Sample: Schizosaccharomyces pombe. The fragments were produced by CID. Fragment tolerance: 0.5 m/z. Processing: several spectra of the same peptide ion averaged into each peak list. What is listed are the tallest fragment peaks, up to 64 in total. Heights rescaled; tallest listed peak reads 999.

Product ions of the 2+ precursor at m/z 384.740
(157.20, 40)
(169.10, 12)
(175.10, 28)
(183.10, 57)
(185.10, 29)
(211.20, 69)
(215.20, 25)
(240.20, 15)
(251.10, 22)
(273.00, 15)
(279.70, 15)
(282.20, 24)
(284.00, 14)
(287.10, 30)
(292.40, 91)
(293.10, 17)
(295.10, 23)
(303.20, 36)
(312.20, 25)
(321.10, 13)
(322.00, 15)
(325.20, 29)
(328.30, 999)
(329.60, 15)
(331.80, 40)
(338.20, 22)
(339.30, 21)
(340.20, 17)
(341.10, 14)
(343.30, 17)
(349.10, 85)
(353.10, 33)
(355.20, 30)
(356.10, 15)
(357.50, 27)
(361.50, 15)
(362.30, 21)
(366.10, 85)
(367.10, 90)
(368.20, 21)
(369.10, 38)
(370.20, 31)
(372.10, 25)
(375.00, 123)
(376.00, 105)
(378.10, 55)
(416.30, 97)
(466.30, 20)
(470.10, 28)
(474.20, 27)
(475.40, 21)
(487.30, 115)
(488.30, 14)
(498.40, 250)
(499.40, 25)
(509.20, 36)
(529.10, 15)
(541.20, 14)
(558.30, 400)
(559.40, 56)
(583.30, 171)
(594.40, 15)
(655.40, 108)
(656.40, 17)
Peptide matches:
1) LPAAIQR [possible, 50%]
2) IPAALQR [possible, 50%]
The sequence fits with Ile and with Leu.
Ion assignments (first sequence):
175.10  y1
303.20  y2
416.30  y3
487.30  y4
558.30  y5
655.40  y6
328.30  y6^2+
211.20  b2
282.20  b3
466.30  b5
157.20  y1-18
183.10  a2
325.20  a4
488.30  y4 13C
559.40  y5 13C
656.40  y6 13C